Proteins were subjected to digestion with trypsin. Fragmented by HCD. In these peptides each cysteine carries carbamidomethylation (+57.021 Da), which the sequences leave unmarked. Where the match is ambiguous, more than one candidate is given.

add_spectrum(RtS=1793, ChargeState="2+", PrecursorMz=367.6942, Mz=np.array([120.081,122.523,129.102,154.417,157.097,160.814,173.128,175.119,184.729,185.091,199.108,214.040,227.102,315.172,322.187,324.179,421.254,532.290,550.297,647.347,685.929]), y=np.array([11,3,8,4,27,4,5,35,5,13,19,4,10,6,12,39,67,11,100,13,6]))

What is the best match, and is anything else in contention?
SPEVFR (confidence 0.99)

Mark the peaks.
{"y4": 550.297, "y3": 421.254, "y5²⁺": 324.179, "y1": 175.119, "a2": 157.097, "int(PE-CO)": 199.108, "b2": 185.091, "y5": 647.347, "y2": 322.187, "y4-H2O": 532.290, "F immonium": 120.081, "int(PE)": 227.102, "y5-H2O²⁺": 315.172}

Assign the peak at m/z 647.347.
m/z 647.347 = y5; the last 5 residues (PEVFR), charge 1+.

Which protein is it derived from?
Chromosome transmission fidelity protein 18 homolog (CHTF18, Q8WVB6), residues 405 to 410.

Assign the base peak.
The peak at m/z 550.297 is assigned to y4, which represents the last 4 residues (EVFR), charge 1+.

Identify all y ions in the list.
y1, y2, y3, y4 and y5.